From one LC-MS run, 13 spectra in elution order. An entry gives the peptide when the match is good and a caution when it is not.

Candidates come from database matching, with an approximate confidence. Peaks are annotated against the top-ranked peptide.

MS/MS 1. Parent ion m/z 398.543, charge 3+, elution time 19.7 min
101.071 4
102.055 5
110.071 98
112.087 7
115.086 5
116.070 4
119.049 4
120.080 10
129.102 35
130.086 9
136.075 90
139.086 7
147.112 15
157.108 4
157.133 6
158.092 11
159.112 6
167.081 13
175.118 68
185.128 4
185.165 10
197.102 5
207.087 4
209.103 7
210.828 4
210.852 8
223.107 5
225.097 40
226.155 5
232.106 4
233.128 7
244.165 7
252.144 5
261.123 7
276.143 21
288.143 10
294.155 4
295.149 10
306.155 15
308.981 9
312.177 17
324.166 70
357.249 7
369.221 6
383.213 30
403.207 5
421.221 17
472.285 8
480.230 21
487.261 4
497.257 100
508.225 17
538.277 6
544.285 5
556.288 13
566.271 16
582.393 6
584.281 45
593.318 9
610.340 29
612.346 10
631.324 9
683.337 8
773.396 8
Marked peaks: 175.118 y1+ +R, 312.177 y2+ +H, 383.213 y3+ +A, 497.257 y4+ +N, 610.340 y5+ +I, 773.396 y6+ +Y, 225.097 b2+ +HS, 324.166 b3+ +V, 421.221 b4+ +P, 584.281 b5+ +Y, 157.108 y1-H2O+, 158.092 y1-NH3+, 295.149 y2-NH3+, 480.230 y4-NH3+, 593.318 y5-NH3+, 207.087 b2-H2O+, 306.155 b3-H2O+, 403.207 b4-H2O+, 566.271 b5-H2O+, 197.102 a2+, 556.288 a5+, 209.103 internal AH, 233.128 internal PY-CO, 261.123 internal PY, 110.071 immonium H, 112.087 immonium R-NH3, 136.075 immonium Y
Call: HSVPYINAHR, probability 99%
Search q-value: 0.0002
Precursor neutral mass: 1192.607 Da

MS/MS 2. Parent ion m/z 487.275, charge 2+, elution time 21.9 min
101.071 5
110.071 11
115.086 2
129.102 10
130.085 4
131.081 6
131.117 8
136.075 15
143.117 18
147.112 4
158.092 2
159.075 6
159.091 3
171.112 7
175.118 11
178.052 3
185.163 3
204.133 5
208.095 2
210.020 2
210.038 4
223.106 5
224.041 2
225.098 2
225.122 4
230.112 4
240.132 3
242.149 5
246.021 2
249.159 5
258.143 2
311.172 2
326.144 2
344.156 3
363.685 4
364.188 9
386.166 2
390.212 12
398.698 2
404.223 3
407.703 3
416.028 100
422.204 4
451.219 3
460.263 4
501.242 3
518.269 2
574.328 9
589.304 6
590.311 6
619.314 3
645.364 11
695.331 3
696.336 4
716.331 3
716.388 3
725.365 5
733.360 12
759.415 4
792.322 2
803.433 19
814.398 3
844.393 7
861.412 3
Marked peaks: 175.118 y1+ +R, 404.223 y3+ +TQ, 574.328 y5+ +GI, 645.364 y6+ +A, 803.433 y8+ +SA, 171.112 b2+ +AV, 258.143 b3+ +S, 158.092 y1-NH3+, 240.132 b3-H2O+, 311.172 b4-H2O+, 143.117 a2+, 230.112 internal SAA, 242.149 internal AGI, 101.071 immonium Q
Call: AVSAAGITQR, probability 99%
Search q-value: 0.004
Precursor neutral mass: 972.535 Da

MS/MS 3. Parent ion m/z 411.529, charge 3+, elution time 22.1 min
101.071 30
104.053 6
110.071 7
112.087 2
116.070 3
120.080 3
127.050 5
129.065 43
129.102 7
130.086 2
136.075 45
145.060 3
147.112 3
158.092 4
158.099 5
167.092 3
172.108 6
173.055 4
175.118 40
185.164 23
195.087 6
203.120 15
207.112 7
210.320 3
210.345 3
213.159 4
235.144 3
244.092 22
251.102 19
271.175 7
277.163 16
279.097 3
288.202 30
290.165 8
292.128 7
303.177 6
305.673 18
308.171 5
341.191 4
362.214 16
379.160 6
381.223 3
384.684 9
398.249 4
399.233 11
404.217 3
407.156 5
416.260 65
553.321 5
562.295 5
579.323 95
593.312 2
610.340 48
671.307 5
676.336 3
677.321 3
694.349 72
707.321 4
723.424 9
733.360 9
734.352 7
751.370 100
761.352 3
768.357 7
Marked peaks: 147.112 y1+ +K, 341.191 y3+ +HG, 671.307 y6+ +SQD, 768.357 y7+ +P, 384.684 y7++, 129.102 y1-H2O+, 130.086 y1-NH3+, 203.120 a2+, 101.071 immonium Q, 104.053 immonium M, 110.071 immonium H, 136.075 immonium Y
Call: MVYAPSQDHGK, probability 90%
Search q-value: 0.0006
Precursor neutral mass: 1231.565 Da
Probably mixed in: AGDYQLR (2+, m/z 411.71): 129.065 b2+, 175.118 y1+, 244.092 b3+, 288.202 y2+, 407.156 b4+, 416.260 y3+, 579.323 y4+, 694.349 y5+, 751.370 y6+

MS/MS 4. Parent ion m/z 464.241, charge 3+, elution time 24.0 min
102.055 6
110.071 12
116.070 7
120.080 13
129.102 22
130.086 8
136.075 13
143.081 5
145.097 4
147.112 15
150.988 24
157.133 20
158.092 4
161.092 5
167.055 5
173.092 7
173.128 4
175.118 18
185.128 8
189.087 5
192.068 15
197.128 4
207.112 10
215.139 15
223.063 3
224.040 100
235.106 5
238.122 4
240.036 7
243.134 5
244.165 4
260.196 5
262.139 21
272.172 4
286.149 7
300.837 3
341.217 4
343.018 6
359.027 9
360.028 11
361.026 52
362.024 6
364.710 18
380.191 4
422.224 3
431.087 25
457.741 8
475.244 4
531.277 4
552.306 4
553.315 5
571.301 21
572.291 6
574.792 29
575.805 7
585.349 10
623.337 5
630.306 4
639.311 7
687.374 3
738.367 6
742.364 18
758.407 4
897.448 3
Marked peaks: 175.118 y1+ +R, 272.172 y2+ +P, 364.710 y6++, 422.224 y7++ +D, 457.741 y8++ +A, 531.277 y9++ +F, 574.792 y10++ +S, 639.311 y11++ +E, 243.134 b2+ +LE, 158.092 y1-NH3+, 897.448 y8-NH3+, 630.306 y11-H2O++, 215.139 a2+, 102.055 immonium E, 120.080 immonium F
Call: LESFADAQTRPR, probability 99%
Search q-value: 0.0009
Precursor neutral mass: 1389.701 Da

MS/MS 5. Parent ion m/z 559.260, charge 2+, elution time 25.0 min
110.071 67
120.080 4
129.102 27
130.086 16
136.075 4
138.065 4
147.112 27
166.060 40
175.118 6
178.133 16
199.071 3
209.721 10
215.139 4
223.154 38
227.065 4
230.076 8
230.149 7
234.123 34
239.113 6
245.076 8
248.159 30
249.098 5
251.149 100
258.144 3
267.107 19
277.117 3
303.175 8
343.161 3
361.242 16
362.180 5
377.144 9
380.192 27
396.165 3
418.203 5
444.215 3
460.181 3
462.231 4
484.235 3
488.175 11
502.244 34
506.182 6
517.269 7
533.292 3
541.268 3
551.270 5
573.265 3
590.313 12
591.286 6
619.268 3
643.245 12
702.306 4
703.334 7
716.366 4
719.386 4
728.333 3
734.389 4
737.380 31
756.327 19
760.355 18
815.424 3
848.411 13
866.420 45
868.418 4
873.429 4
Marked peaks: 175.118 y1+ +R, 303.175 y3+ +AG, 418.203 y4+ +D, 517.269 y5+ +V, 703.334 y7+ +GE, 760.355 y8+ +G, 245.076 b2+ +ED, 227.065 b2-H2O+
Call: EDLGGEVDAGR, probability 90%
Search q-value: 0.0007
Precursor neutral mass: 1116.505 Da

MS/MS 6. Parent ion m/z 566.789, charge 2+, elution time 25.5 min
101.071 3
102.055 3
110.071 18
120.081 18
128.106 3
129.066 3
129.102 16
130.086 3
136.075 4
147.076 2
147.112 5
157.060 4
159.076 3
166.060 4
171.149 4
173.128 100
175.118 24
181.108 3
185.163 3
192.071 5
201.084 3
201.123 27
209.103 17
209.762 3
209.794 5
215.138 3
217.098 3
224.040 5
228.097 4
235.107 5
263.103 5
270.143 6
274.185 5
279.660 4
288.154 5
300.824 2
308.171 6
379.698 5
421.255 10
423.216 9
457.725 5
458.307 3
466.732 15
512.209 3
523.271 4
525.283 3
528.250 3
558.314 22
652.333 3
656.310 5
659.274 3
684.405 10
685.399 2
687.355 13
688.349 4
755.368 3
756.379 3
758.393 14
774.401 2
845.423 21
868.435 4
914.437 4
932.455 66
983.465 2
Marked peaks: 175.118 y1+ +R, 274.185 y2+ +V, 421.255 y3+ +F, 558.314 y4+ +H, 687.355 y5+ +E, 758.393 y6+ +A, 379.698 y6++, 845.423 y7+ +S, 423.216 y7++, 932.455 y8+ +S, 466.732 y8++, 523.271 y9++ +L, 201.123 b2+ +SL, 288.154 b3+ +S, 914.437 y8-H2O+, 457.725 y8-H2O++, 270.143 b3-H2O+, 173.128 a2+, 159.076 internal SA, 201.084 internal AE, 102.055 immonium E, 110.071 immonium H, 120.081 immonium F
Call: SLSSAEHFVR, probability 99%
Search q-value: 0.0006
Precursor neutral mass: 1131.563 Da

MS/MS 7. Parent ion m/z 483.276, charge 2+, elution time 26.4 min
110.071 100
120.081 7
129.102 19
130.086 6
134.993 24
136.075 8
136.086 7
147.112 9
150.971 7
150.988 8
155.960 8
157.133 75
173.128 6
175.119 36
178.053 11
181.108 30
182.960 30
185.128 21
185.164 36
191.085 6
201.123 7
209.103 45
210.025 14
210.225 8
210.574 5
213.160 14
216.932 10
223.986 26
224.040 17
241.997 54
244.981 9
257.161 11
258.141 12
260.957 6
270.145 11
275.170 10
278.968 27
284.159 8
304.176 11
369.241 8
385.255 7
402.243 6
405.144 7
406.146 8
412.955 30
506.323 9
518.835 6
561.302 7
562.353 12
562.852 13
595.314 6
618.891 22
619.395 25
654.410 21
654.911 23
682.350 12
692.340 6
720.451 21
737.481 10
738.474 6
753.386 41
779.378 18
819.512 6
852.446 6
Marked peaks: 175.119 y1+ +R, 595.314 y5+, 682.350 y6+ +S, 753.386 y7+ +A, 852.446 y8+ +V, 213.160 b2+ +LV, 257.161 y2-NH3+, 185.164 a2+, 136.075 immonium Y
Call: LVASAYSVR, probability 99%
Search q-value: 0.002
Precursor neutral mass: 964.537 Da

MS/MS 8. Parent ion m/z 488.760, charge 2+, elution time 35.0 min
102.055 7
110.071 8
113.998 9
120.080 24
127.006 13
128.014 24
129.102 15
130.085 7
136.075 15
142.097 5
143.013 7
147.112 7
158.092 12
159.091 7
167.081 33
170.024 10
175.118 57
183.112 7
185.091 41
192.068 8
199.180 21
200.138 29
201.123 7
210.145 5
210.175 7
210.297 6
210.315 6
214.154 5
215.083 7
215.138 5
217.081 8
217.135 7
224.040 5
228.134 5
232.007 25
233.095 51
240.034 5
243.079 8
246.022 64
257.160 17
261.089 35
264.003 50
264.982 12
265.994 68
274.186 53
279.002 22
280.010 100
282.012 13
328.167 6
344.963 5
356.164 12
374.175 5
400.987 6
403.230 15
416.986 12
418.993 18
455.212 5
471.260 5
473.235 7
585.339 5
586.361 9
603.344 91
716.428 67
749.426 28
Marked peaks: 175.118 y1+ +R, 274.186 y2+ +V, 403.230 y3+ +E, 603.344 y5+ +IS, 716.428 y6+ +L, 261.089 b2+ +EM, 374.175 b3+ +L, 158.092 y1-NH3+, 257.160 y2-NH3+, 473.235 y4-NH3+, 585.339 y5-H2O+, 243.079 b2-H2O+, 356.164 b3-H2O+, 102.055 a1+, 233.095 a2+
Call: EMLISEVR, probability 98%
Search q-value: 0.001
Precursor neutral mass: 975.505 Da

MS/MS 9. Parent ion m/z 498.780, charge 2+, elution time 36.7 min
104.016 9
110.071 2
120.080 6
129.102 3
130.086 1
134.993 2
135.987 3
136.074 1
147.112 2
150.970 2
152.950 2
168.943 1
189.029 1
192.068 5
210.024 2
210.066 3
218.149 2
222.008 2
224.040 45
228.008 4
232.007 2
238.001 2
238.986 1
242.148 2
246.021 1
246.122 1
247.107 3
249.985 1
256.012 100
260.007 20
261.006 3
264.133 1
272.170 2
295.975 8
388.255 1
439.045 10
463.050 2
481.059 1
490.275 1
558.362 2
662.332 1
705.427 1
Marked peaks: 147.112 y1+ +K, 218.149 y2+ +A, 388.255 y4+ +AV, 558.362 y6+ +GI, 705.427 y7+ +F, 129.102 y1-H2O+, 130.086 y1-NH3+, 662.332 b6-H2O+, 264.133 a2+, 120.080 immonium F, 136.074 immonium Y
Call: QYFGIAVAK, probability 90%
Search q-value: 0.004
Precursor neutral mass: 995.545 Da

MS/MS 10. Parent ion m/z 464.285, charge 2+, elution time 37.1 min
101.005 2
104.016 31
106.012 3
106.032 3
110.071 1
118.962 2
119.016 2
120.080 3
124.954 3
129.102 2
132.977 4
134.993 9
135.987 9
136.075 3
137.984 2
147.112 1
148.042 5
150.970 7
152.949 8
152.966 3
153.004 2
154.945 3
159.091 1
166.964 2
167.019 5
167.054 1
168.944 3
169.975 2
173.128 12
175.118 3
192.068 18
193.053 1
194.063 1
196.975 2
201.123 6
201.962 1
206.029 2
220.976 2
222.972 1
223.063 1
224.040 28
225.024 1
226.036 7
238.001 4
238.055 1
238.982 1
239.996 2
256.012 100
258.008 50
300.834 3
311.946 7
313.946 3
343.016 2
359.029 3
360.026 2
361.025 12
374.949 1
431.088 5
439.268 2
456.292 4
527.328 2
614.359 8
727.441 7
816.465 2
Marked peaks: 175.118 y1+ +R, 456.292 y4+ +PAL, 527.328 y5+ +A, 614.359 y6+ +S, 727.441 y7+ +L, 201.123 b2+ +SL, 439.268 y4-NH3+, 173.128 a2+
Call: SLLSAPALR, probability 90%
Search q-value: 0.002
Precursor neutral mass: 926.555 Da

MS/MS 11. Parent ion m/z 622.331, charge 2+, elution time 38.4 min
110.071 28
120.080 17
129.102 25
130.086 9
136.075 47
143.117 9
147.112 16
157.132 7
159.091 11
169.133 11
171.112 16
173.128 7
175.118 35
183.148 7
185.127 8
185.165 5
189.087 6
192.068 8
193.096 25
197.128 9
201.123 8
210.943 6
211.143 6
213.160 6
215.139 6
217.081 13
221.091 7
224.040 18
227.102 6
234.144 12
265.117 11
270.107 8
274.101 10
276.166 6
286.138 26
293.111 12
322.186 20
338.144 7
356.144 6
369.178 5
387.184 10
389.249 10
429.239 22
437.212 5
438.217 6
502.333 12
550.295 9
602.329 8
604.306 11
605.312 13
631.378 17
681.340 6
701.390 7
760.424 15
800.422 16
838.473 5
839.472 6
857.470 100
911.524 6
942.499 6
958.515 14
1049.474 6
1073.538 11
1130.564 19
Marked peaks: 175.118 y1+ +R, 276.166 y2+ +T, 389.249 y3+ +L, 502.333 y4+ +I, 631.378 y5+ +E, 760.424 y6+ +E, 857.470 y7+ +P, 429.239 y7++, 958.515 y8+ +T, 1073.538 y9+ +D, 1130.564 y10+ +G, 171.112 b2+ +LG, 286.138 b3+ +D, 387.184 b4+ +T, 369.178 b4-H2O+, 143.117 a2+, 274.101 internal GDT, 356.144 internal PEE
Call: LGDTPEEILTR, probability 50% or LGDTPEEIITR, probability 50%
Precursor neutral mass: 1242.647 Da

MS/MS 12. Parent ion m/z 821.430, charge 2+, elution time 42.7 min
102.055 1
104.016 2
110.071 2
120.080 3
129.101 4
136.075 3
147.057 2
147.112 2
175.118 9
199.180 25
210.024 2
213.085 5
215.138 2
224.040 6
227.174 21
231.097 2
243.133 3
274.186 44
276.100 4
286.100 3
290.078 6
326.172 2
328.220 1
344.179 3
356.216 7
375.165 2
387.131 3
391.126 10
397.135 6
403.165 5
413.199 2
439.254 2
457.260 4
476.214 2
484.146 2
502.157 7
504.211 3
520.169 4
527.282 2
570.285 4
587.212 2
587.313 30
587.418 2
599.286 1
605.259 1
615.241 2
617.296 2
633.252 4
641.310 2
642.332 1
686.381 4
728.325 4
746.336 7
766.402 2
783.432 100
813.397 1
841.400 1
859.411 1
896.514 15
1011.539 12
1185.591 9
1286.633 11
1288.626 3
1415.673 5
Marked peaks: 175.118 y1+ +R, 274.186 y2+ +V, 587.313 y5+ +PTD, 686.381 y6+ +V, 783.432 y7+ +P, 896.514 y8+ +I, 1011.539 y9+ +D, 1185.591 y10+ +C[+71.0371], 1286.633 y11+ +T, 1415.673 y12+ +E, 227.174 b2+ +LL, 356.216 b3+ +E, 457.260 b4+ +T, 746.336 b6+ +C[+71.0371]D, 859.411 b7+ +I, 570.285 y5-NH3+, 766.402 y7-NH3+, 439.254 b4-H2O+, 728.325 b6-H2O+, 841.400 b7-H2O+, 199.180 a2+, 328.220 a3+, 213.085 internal ET-H2O, 215.138 internal LE-CO, 231.097 internal ET, 243.133 internal LE, 276.100 internal TC[+71.0371], 290.078 internal C[+71.0371]D, 326.172 internal DIP, 344.179 internal LET, 391.126 internal TC[+71.0371]D, 403.165 internal C[+71.0371]DI, 413.199 internal VPTD, 504.211 internal TC[+71.0371]DI, 520.169 internal ETC[+71.0371]D, 102.055 immonium E
Call: LLETC[+71.0371]DIPVPTDVR, probability 90%
Precursor neutral mass: 1640.845 Da

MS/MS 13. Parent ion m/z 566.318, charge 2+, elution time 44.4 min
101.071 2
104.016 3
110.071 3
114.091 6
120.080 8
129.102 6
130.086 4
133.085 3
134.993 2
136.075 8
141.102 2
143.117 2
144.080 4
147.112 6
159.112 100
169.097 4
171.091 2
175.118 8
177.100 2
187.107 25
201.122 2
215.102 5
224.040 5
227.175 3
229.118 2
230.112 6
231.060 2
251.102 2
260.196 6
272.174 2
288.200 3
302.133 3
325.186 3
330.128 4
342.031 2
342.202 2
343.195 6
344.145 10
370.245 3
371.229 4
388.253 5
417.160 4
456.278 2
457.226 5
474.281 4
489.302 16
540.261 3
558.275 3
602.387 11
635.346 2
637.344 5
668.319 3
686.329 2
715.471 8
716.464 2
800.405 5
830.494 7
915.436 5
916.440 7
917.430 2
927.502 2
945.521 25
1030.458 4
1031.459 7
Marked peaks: 147.112 y1+ +K, 260.196 y2+ +I, 388.253 y3+ +Q, 489.302 y4+ +T, 602.387 y5+ +L, 715.471 y6+ +L, 830.494 y7+ +D, 945.521 y8+ +D, 187.107 b2+ +SV, 302.133 b3+ +D, 417.160 b4+ +D, 129.102 y1-H2O+, 130.086 y1-NH3+, 370.245 y3-H2O+, 371.229 y3-NH3+, 927.502 y8-H2O+, 169.097 b2-H2O+, 159.112 a2+, 201.122 internal DL-CO, 227.175 internal LL, 229.118 internal DL, 230.112 internal TQ, 231.060 internal DD, 325.186 internal LTQ-H2O, 342.202 internal DLL, 343.195 internal LTQ, 344.145 internal DDL, 456.278 internal LLTQ, 457.226 internal DDLL, 101.071 immonium Q
Call: SVDDLLTQIK, probability 99%
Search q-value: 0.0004
Precursor neutral mass: 1130.621 Da
Probably mixed in: VDDYYWLR (2+, m/z 565.27): 175.118 y1+, 215.102 b2+, 288.200 y2+, 330.128 b3+, 474.281 y3+, 637.344 y4+, 800.405 y5+, 915.436 y6+, 1030.458 y7+

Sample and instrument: Proteins were digested with trypsin. Spectrometer: Q Exactive HF.